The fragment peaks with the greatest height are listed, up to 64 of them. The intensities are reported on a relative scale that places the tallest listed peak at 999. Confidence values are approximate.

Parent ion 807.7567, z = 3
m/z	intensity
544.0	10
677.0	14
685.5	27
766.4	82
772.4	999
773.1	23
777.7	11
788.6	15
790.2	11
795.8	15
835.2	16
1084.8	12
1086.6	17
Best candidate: not identified

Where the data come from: The origin of the sample is Staphylococcus aureus. The sample: genotype: wild type; treatment: albumin bait; extract: albumin pull-down. enzyme=trypsin. The mass spectrometer used was LTQ Orbitrap Elite, with CID as the fragmentation method. Low-resolution MS/MS; allow 0.5 m/z on fragment masses.